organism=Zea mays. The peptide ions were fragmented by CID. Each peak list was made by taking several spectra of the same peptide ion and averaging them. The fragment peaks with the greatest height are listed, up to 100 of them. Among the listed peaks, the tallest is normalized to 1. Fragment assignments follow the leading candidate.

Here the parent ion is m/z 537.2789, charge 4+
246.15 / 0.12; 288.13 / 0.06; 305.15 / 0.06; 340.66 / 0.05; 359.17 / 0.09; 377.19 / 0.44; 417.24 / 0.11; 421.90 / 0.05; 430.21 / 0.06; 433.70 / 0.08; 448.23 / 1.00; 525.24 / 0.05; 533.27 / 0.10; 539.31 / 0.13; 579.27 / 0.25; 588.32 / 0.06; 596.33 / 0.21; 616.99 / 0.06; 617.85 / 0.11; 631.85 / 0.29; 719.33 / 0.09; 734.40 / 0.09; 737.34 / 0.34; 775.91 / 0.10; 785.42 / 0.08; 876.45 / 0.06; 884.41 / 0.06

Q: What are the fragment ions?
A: y2 246.15, y6++ 340.66, internal-PFN 359.17, y3 377.19, b7++ 417.24, internal-PFNA 430.21, y8-H2O++ 433.70, y4 448.23, b9++ 539.31, y5 579.27, b10++ 596.33, b11++ 631.85, y7-H2O 719.33, y7 737.34, b16-H2O++ 876.45, y8 884.41

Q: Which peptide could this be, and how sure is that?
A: YKAQTKLPFNAFGTMAMAR (confidence 99%)